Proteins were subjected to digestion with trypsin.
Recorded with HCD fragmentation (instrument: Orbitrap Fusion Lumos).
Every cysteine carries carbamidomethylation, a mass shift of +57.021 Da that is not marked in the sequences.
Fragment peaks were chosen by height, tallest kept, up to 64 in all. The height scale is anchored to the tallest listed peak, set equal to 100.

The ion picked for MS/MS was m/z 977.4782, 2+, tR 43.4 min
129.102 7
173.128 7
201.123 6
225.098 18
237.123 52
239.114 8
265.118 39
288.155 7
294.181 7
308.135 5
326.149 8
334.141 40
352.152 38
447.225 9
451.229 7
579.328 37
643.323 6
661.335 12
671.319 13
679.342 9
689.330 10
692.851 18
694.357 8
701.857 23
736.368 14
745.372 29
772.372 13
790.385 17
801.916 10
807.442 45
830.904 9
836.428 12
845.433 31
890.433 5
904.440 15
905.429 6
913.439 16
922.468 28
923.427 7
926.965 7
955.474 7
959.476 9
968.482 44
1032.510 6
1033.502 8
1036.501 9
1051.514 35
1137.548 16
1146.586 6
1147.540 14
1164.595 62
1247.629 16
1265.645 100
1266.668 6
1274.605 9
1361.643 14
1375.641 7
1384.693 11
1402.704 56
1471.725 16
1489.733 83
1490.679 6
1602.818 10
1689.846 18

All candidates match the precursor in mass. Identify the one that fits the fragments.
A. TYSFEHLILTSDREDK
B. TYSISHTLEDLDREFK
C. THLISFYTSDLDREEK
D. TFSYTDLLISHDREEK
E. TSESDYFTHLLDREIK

B, sequence TYSISHTLEDLDREFK. Compare the matched b and y ions: 8 for A, 26 for B, 3 for C, 2 for D and 2 for E.

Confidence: very high
Matched peaks:
294.181 y2
579.328 y4
694.357 y5
807.442 y6
922.468 y7
1051.514 y8
1164.595 y9
1265.645 y10
1402.704 y11
701.857 y11(2+)
1489.733 y12
745.372 y12(2+)
1602.818 y13
801.916 y13(2+)
1689.846 y14
845.433 y14(2+)
926.965 y15(2+)
265.118 b2
352.152 b3
689.330 b6
790.385 b7
1032.510 b9
1147.540 b10
1375.641 b12
830.904 b14(2+)
904.440 b15(2+)
129.102 y1-18
1033.502 y8-18
1146.586 y9-18
1247.629 y10-18
1384.693 y11-18
692.851 y11-18(2+)
1471.725 y12-18
736.368 y12-18(2+)
836.428 y14-18(2+)
334.141 b3-18
447.225 b4-18
671.319 b6-18
772.372 b7-18
237.123 a2
661.335 a6
968.482 p-18(2+)
173.128 int SI-28
201.123 int SI
225.098 int SH
239.114 int HT
288.155 int SIS
308.135 int SHT-18
326.149 int SHT